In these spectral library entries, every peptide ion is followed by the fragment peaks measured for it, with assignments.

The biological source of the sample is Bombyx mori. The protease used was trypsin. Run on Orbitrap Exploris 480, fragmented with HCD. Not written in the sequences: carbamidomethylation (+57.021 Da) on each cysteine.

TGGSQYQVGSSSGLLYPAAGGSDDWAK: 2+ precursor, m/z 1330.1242
1074.488 100 = y11
1237.552 29 = y12
835.359 21 = y8
1838.856 20 = y19
906.397 14 = y9
821.381 12 = b8
1350.637 11 = y13
671.262 10
722.313 9 = b7
1937.921 8 = y20
431.190 7 = b5
704.301 7 = b7-H2O
594.253 7 = b6
803.371 7 = b8-H2O
519.258 7 = y4
1520.742 6 = y15
413.178 6 = b5-H2O
778.338 6 = y7
404.230 6 = y3
576.242 6 = b6-H2O
1056.477 6 = y11-H2O
705.292 6 = b7-NH3
804.363 6
1694.809 5 = y17
1607.778 5 = y16
977.436 5 = y10
292.130 5 = internal QY
216.098 5 = b3
928.379 5
611.280 4
721.318 4 = y6
1781.848 4 = y18
687.276 4
218.150 3 = y2
559.218 3
556.237 3
1309.604 3 = b14
634.284 3 = y5
577.234 3
1422.692 3 = b15
396.149 3
320.158 3
947.415 3
1463.715 3 = y14
566.258 3 = a6
2048.956 3 = y21-NH3
857.343 3
2066.982 3
786.344 3
834.327 3
303.130 3 = b4
860.390 3 = b9-H2O
793.389 2 = a8
689.249 2
1219.543 2 = y12-H2O
549.230 2
829.339 2
1404.683 2 = b15-H2O
285.120 2 = b4-H2O
420.188 2 = internal QYQ
878.404 2 = b9
2066.005 2 = y21
414.170 2
403.156 2
Est. probability: 99%

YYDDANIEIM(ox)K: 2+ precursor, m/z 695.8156
299.139 100 = a2
1000.498 31 = y9-CH4SO
294.148 25 = y2
1064.495 24 = y9
147.113 19 = y1
687.326 18
407.233 16 = y3
536.277 15 = y4
175.119 13
931.449 12 = y8-H2O
686.830 12
327.134 11 = b2
249.124 10
201.124 10
949.469 9 = y8
885.471 9 = y8-CH4SO
416.142 9 = internal DDAN
472.278 9 = y4-CH4SO
658.271 9
516.779 9
689.349 8
529.227 8
574.293 8
1163.562 8 = y10-CH4SO
159.113 8
770.442 7 = y7-CH4SO
255.117 7
231.113 7
834.441 7 = y7
288.204 7
678.315 7
346.140 7
763.401 7 = y6
699.406 7 = y6-CH4SO
649.362 7 = y5
343.236 6 = y3-CH4SO
243.135 6 = internal IE
1117.555 6
641.245 6
276.136 6 = y2-H2O
230.152 6 = y2-CH4SO
1227.562 6 = y10
279.098 6 = internal YD
517.294 6
394.124 5 = internal YDD
518.265 5 = y4-H2O
983.539 5
302.098 5 = internal DDA
806.396 5
226.119 5
585.363 5 = y5-CH4SO
976.500 5
442.156 5 = b3
902.450 5
466.185 4
632.332 4 = y5-NH3
228.135 4 = internal NI
328.132 4
218.150 4
800.378 4
543.243 4
215.140 4 = internal IE-CO
259.109 4
200.140 4 = internal NI-CO
Est. probability: 99%

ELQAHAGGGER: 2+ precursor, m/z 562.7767
546.265 100 = y6
683.324 78 = y7
754.361 74 = y8
475.227 59 = y5
215.139 58 = a2
342.166 44 = y7++
553.772 40 = prec-H2O++
433.202 32 = y9-NH3++
882.421 30 = y9
175.119 30 = y1
129.103 28
353.183 25 = b3-H2O
498.257 23 = y10++
199.145 20
768.365 19
432.709 18 = y9-H2O++
371.194 18 = b3
545.252 18
171.150 18
147.113 18
243.135 16 = b2
209.105 16 = internal AH
197.129 15
441.713 15 = y9++
225.123 14 = b2-H2O
134.045 14
883.413 13
865.394 13 = y9-NH3
377.683 13 = y8++
534.259 12
244.166 12
199.180 11
384.685 11
304.162 11 = y2
218.150 10
544.247 10
261.157 10
533.288 9
242.150 9 = internal LQ
442.221 9
579.291 8 = b5
319.200 8
327.165 7
551.296 7 = a5
181.109 7 = internal AH-CO
226.120 7
328.115 7
158.093 7 = y1-NH3
671.313 7
244.131 6
213.088 6
390.236 6
129.066 6 = internal AG
231.098 6
336.161 6
345.179 6
398.205 6
235.092 6
130.086 6
544.313 6
200.104 6 = internal QA
508.215 6
737.336 5 = y8-NH3
418.206 5 = y4
Est. probability: 99%

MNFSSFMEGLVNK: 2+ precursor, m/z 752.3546
246.091 100 = b2
358.210 89
261.157 61 = y2
1111.546 38 = y10
1073.665 33
201.070 30
1024.513 29 = y9
1072.669 27
699.425 27
360.224 26 = y3
530.336 26 = y5
790.416 25 = y7
812.511 24
471.296 23
229.065 23 = b2-NH3
925.591 22
659.375 21 = y6
1258.625 20 = y11
212.103 19
299.137 18
393.161 18 = b3
937.485 18 = y8
698.427 17
473.310 17 = y4
234.124 16 = internal NF-CO
281.126 15
270.146 13
811.504 13
228.135 13
341.183 12
244.130 11 = y2-NH3
600.356 11
341.220 11
304.132 11
924.593 10
599.359 10
230.114 10
218.096 10 = a2
348.140 9
601.368 9
175.120 9
402.241 9
325.187 9
159.092 9
173.129 9
211.145 8
235.109 8 = internal FS
374.246 8
262.119 8 = internal NF
198.088 8
340.199 8
199.182 8
226.119 8
207.114 7 = internal FS-CO
412.220 7
271.146 7
715.457 7
582.333 7
318.113 7 = internal MEG
1093.548 7 = y10-H2O
1071.653 7
724.373 7
183.150 7
384.225 7 = internal GLVN
Est. probability: 99%

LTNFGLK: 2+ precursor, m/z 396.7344
86.097 100 = Imm-L/I
147.113 50 = y1
223.108 32
679.380 30 = y6
129.102 25 = y1-H2O
130.087 19 = y1-NH3
120.081 18 = Imm-F
84.081 16 = Imm-K-NH3
128.107 15
578.332 15 = y5
136.076 12
187.145 12 = a2
175.119 10
232.141 9
317.219 9 = y3
464.288 9 = y4
169.134 9
310.177 7
694.283 7
678.333 7
142.123 7
110.072 6
153.103 6
215.139 6 = b2
563.243 6
173.129 6
201.105 5
319.141 5 = internal NFG
262.119 5 = internal NF
251.103 5
547.301 5
595.285 5
260.198 5 = y2
197.129 5 = b2-H2O
143.118 4
480.258 4
420.188 4 = internal TNFG
561.305 4 = y5-NH3
84.045 4
114.092 4
434.200 4
216.098 3 = internal TN
152.107 3
284.162 3
229.155 3
87.056 3 = Imm-N
104.053 3
689.366 3
102.055 3
251.151 3
636.299 3
158.093 3
125.108 2
159.093 2
141.139 2
113.071 2
234.148 2
217.138 2
661.369 2 = y6-H2O
692.423 2
662.361 2
116.071 2
509.274 2
178.087 2
Est. probability: 99%

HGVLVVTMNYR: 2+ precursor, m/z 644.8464
136.076 100 = Imm-Y
397.209 99
244.093 90
674.361 74
147.113 72
195.089 59 = b2
673.358 54
1151.627 51 = y10
916.488 51
995.537 48 = y8
787.445 48
310.177 44
227.066 42
1044.548 42
510.298 38
175.119 35 = y1
294.157 35 = b3
193.098 34
306.182 33
956.519 32
882.452 31 = y7
1027.521 31
258.110 30
783.383 30 = y6
1094.605 29 = y9
226.083 27
786.442 23
240.099 23
277.155 23
276.145 22 = b3-H2O
209.056 19
249.160 18
371.192 18
513.772 17
915.485 17
372.147 16
501.195 16
684.317 15 = y5
1026.522 15
355.124 15
1061.579 14
627.383 14
134.065 14
407.250 13
184.072 13
303.178 13
216.098 13
261.120 12
223.109 12
201.124 12
369.143 12
1043.548 12
337.116 12
517.233 12
406.197 11
181.061 11
173.129 11
885.483 11
346.180 11
167.094 11 = a2
898.473 10
727.412 10
364.188 10
354.172 10
Est. probability: 99%